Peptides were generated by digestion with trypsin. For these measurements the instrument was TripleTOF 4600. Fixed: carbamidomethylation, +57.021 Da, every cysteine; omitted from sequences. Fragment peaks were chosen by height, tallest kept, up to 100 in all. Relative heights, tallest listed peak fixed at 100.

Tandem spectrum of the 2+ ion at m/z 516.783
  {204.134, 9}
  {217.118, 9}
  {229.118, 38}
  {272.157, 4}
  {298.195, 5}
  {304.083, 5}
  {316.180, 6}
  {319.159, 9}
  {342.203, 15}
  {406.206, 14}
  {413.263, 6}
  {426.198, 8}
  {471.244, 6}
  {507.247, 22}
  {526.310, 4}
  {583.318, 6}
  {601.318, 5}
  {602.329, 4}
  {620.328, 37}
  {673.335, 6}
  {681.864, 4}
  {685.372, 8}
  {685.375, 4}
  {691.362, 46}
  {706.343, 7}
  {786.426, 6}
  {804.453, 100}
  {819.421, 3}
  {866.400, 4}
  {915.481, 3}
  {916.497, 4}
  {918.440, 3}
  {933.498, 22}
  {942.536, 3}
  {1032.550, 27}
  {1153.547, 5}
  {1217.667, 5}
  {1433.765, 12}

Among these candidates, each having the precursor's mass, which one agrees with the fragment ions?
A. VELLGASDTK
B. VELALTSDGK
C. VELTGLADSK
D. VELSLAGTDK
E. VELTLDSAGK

Select B (VELALTSDGK).

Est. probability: 99%
Peak identities:
y2	204.134
y3	319.159
y5	507.247
y6	620.328
y7	691.362
y8	804.453
y9	933.498
b2	229.118
b3	342.203
y8-H2O	786.426
y9-H2O	915.481